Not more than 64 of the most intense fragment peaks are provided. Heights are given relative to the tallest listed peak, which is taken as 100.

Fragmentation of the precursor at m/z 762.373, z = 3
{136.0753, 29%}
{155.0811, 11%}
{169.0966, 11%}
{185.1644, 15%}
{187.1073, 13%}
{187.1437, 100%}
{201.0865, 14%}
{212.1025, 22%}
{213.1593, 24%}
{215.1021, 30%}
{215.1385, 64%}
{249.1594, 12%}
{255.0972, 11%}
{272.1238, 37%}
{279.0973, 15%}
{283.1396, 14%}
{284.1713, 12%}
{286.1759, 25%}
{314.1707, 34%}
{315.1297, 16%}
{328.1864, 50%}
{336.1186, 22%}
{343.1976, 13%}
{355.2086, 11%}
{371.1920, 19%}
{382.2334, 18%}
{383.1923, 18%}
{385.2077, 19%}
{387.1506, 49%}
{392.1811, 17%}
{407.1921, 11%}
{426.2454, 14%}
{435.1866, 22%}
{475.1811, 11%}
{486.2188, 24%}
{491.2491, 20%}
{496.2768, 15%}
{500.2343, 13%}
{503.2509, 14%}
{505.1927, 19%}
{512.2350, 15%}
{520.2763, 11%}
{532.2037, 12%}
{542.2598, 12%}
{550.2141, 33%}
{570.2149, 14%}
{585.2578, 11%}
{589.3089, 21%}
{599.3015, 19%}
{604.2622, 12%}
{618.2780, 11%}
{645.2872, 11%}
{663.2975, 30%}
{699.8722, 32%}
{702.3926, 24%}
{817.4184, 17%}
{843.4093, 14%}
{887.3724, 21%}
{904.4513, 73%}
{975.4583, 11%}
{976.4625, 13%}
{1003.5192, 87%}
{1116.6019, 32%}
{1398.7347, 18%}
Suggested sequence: not identified

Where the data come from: Cell pellets lysed in NP-40/deoxycholate buffer, benzonase-treated, SDS/DTT denatured, alkylated, bead-based (SP3-like) cleanup, trypsin/Lys-C digestion, SPE desalting; nanoLC C18 on Orbitrap Fusion Lumos, DDA or DIA with three gas-phase m/z range injections. The sample: organism: Aurantiochytrium limacinum; strain: ATCC MYA-1381. Proteins were subjected to digestion with trypsin. Fragmentation by HCD; spectra measured on Orbitrap Fusion Lumos.